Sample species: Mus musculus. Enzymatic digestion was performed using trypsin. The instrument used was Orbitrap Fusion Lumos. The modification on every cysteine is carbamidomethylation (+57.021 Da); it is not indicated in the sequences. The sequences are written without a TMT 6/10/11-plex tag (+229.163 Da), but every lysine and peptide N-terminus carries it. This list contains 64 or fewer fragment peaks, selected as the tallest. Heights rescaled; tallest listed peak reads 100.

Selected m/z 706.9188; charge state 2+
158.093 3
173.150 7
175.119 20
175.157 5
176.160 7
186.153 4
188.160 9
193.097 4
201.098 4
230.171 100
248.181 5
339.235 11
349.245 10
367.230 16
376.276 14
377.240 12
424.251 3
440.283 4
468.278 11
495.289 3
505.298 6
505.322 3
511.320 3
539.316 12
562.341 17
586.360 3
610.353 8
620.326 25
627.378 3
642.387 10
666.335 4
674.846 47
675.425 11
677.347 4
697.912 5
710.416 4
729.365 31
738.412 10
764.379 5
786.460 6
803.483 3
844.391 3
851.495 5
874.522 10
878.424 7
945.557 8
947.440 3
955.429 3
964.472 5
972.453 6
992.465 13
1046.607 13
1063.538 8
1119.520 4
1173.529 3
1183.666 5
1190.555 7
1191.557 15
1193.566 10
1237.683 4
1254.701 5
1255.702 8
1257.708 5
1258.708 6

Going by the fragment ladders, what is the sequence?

The precursor ion at m/z 706.9188 carries charge 2+, so its neutral mass is 1411.823 Da.

y ions in order from the C-terminus, measured from water plus a proton (19.018):
y1 376.276: +357.258 = K(+229.16)
y2 505.322: +129.046 = E
y3 562.341: +57.019 = G
y4 675.425: +113.084 = L/I
y5 803.483: +128.058 = Q
y6 874.522: +71.039 = A
y7 945.557: +71.035 = A
y8 1046.607: +101.050 = T
What remains between the final y ion and the whole peptide (MH+)? 366.22 = H with the terminal +229.16

b series, read from the N-terminus, beginning at a proton (1.007):
b1 367.230: +366.223 = H with the terminal +229.16
b2 468.278: +101.048 = T
b3 539.316: +71.038 = A
b4 610.353: +71.037 = A
b5 738.412: +128.059 = Q
b6 851.495: +113.083 = L/I
From: last b ion; to: whole peptide (MH+ - H2O); difference: 543.32 = a mass that would fit K(+229.16) + W

The match is HTAAQLGEK (calculated mass 1411.819 Da). The mass differences alone cannot distinguish L from I.

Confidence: 99%
Peaks accounted for:
  376.28 y1
  505.32 y2
  562.34 y3
  675.43 y4
  803.48 y5
  874.52 y6
  945.56 y7
  1046.61 y8
  367.23 b1
  468.28 b2
  539.32 b3
  610.35 b4
  738.41 b5
  851.50 b6
  786.46 y5-NH3
  339.24 a1
  440.28 a2
  511.32 a3
  710.42 a5
  697.91 parent-H2O++
  230.17 whole tag
Another precursor seems to contribute: FQDGSNNVM(+15.99)R (2+, m/z 706.84): y1 175.12, b2 505.30, b3 620.33, b4 677.35, b5 764.38, b6 878.42, b7 992.47